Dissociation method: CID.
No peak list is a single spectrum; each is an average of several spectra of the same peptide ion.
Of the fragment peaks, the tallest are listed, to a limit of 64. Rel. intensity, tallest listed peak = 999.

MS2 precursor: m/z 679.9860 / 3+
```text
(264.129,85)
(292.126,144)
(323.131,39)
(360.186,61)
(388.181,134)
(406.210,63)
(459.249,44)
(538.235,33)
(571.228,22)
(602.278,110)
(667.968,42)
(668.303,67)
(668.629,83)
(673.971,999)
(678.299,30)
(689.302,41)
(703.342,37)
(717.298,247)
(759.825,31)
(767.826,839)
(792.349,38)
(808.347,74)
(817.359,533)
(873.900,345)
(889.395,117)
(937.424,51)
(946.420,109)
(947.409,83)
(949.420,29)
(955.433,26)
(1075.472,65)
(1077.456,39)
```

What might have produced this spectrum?
QYIVTDDKEGPNC[Carbamidomethyl]ELEK
Match confidence: 99%

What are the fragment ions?
mz,ion
678.299,y5
792.349,y6
889.395,y7
946.420,y8
1075.472,y9
538.235,y9^2+
602.278,y10^2+
717.298,y12^2+
767.826,y13^2+
817.359,y14^2+
873.900,y15^2+
955.433,y16^2+
292.126,b2
808.347,y14-18^2+
388.181,b3-17
937.424,b16-18^2+
264.129,a2
673.971,precursor-18^3+
947.409,y8 M+1

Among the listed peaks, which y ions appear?
y5, y6, y7, y8, y9, y10, y12, y13, y14, y15 and y16.

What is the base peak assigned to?
Identity of m/z 673.971: precursor-18^3+ - the whole peptide after loss of water.

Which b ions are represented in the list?
b2.